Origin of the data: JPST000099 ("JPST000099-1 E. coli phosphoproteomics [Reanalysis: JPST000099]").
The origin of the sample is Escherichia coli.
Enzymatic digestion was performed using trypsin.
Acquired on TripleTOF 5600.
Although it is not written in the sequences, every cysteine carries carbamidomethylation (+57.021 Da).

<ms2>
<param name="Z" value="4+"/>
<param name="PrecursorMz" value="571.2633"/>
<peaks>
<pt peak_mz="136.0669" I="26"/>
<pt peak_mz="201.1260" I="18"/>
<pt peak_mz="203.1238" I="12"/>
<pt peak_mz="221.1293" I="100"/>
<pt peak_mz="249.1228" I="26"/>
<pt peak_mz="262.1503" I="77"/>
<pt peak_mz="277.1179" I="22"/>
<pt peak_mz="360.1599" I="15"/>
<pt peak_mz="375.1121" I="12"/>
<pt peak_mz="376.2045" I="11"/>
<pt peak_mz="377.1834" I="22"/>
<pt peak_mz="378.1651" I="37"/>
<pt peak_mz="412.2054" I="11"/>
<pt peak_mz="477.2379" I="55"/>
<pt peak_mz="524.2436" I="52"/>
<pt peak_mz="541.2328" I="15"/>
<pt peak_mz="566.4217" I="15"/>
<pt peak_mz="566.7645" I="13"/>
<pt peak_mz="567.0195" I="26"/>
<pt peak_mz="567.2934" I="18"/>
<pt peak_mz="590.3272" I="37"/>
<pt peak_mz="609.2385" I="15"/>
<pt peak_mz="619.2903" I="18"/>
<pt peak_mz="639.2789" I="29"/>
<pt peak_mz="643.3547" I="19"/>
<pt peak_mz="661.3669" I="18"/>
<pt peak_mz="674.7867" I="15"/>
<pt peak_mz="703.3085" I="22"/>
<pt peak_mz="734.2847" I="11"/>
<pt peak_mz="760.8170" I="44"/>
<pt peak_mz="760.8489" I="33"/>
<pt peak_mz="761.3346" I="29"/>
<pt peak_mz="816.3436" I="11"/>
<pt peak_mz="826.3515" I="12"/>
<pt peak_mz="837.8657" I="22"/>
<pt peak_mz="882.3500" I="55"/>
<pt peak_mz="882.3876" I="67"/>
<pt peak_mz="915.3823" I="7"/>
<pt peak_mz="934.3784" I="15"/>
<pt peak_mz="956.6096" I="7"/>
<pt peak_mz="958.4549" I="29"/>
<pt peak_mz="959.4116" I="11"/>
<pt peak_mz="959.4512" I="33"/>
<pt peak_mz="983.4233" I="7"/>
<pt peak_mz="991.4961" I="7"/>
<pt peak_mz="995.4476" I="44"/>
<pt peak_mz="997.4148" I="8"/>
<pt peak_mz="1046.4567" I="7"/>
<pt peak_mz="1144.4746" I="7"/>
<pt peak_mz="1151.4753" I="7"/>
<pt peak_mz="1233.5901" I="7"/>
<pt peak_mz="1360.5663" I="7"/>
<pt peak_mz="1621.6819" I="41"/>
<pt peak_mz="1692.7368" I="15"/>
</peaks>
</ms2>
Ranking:
1. TFEVLATN[+0.9840]GDTHLGGEDFDSR (0.98)
Precursor error: +4.6 ppm
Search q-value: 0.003
Protein: Chaperone protein DnaK (dnaK, P0A6Z0)
Position in protein: 215-235
Taxon: Escherichia coli
Explained peaks:
221.1293 a2
262.1503 y2
477.2379 b4
882.3500 y8
524.2436 y4
995.4476 y9
760.8170 y14²⁺
1621.6819 y15
378.1651 b3
590.3272 b5
639.2789 y5
249.1228 b2
277.1179 FE internal
377.1834 y3
703.3085 y13²⁺
837.8657 y16-H2O²⁺
643.3547 b6-H2O
661.3669 b6
360.1599 b3-H2O
541.2328 y15³⁺
674.7867 y12²⁺
1692.7368 y16
566.7645 y10²⁺